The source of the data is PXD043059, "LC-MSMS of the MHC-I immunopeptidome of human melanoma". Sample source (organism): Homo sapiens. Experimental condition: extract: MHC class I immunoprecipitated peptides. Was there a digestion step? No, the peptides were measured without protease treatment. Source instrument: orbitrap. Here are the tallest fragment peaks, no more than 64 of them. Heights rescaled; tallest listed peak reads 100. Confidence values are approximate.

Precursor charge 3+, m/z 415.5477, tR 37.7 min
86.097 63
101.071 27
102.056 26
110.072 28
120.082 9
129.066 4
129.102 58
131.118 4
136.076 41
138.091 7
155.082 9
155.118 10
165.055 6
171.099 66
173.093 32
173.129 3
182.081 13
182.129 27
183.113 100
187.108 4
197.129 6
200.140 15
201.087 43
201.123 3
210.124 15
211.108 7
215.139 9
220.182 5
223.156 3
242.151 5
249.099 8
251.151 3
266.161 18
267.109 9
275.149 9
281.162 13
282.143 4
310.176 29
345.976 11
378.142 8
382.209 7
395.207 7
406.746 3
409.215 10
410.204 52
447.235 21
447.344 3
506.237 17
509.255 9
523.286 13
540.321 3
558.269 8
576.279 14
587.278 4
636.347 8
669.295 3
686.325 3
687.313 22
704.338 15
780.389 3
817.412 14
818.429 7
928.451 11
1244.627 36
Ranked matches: {"QVAELQEHKY": "99%"}
Modified residues: none; Monoisotopic mass: 1243.6197 Da; Explained intensity: 59%; Backbone bonds with an ion: 7 of 9; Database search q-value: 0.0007; From protein: Mitogen-activated protein kinase-binding protein 1 (MAPKBP1, O60336); Protein positions: 126-135; Observed mass: 1243.621 Da; Residues the ladder does not order: Q1-V2, A3-E4
Identified fragments: 86.097 = imm L/I | 101.071 = a1 | 102.056 = imm E | 110.072 = imm H | 136.076 = imm Y | 173.093 = int(AE-CO) | 182.081 = y1 | 200.140 = a2 | 201.087 = int(AE) | 210.124 = b2-H2O | 211.108 = b2-NH3 | 242.151 = int(LQ) | 249.099 = int(EH-H2O) | 266.161 = int(HK) | 267.109 = int(EH) | 281.162 = b3-H2O | 282.143 = b3-NH3 | 310.176 = y2 | 395.207 = int(EHK) | 409.215 = y6^2 | 410.204 = b4-H2O | 447.235 = y3 | 509.255 = y8^2 | 523.286 = b5-H2O | 558.269 = y4-H2O | 576.279 = y4 | 686.325 = y5-H2O | 687.313 = y5-NH3 | 704.338 = y5 | 780.389 = b7-H2O | 928.451 = y7-H2O | 1244.627 = p